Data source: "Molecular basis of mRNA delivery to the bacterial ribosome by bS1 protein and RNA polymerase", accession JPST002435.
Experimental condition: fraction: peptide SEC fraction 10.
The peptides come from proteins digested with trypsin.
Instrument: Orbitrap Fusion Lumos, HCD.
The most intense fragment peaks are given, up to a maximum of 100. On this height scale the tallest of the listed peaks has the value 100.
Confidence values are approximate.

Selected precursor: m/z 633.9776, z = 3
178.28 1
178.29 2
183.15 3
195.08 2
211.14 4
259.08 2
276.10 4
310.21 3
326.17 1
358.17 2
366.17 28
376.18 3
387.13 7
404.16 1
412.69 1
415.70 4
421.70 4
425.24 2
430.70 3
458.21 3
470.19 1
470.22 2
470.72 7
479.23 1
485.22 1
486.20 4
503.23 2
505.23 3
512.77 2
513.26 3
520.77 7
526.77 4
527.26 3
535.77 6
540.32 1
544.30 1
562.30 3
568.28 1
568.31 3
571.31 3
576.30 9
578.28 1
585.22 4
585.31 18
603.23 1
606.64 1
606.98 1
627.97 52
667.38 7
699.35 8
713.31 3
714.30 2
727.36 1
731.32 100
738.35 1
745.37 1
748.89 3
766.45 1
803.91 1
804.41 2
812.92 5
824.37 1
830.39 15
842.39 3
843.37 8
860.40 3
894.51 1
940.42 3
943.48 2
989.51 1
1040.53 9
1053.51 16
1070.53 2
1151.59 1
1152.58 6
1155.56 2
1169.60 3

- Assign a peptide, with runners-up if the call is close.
  QM[Oxidation]QVGGKDPLVPEENDK
Chance of being right: 99%

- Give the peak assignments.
  - y6, 731.32
- prec-H2O³⁺, 627.97
- y6²⁺, 366.17
- b11²⁺, 585.31
- b10-NH3, 1053.51
- y7, 830.39
- b11-H2O²⁺, 576.30
- y9, 1040.53
- b8-NH3, 843.37
- y13²⁺, 699.35
- y9²⁺, 520.77
- b3-NH3, 387.13
- b9-NH3²⁺, 470.72
- b11-NH3, 1152.58
- b10²⁺, 535.77
- y15²⁺, 812.92
- b8-H2O²⁺, 421.70
- b2, 276.10
- int(PEEND), 585.22
- b10-H2O²⁺, 526.77
- y7²⁺, 415.70
- b4-NH3, 486.20
- int(PL), 211.14
- b8, 860.40
- b8²⁺, 430.70
- b9-NH3, 940.42
- b11, 1169.60
- y14²⁺, 748.89
- y4, 505.23
- b8-H2O, 842.39
- int(PL-CO), 183.15
- b10-NH3²⁺, 527.26
- y6-H2O, 713.31
- y3, 376.18
- int(PLV), 310.21
- b10, 1070.53
- y15-NH3²⁺, 804.41
- y10, 1155.56
- y8, 943.48
- y3-H2O, 358.17
- b2-NH3, 259.08
- b9-H2O²⁺, 470.22
- b4, 503.23
- y6-NH3, 714.30
- int(DPLV), 425.24
- int(DPL), 326.17
- b4-H2O, 485.22
- b7-H2O, 727.36
- b9²⁺, 479.23
- b7, 745.37
- b11-H2O, 1151.59
- b3, 404.16
- y10²⁺, 578.28
- int(PEEN), 470.19
- y15-H2O²⁺, 803.91

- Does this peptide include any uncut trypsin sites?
  Missed after K7; count 1.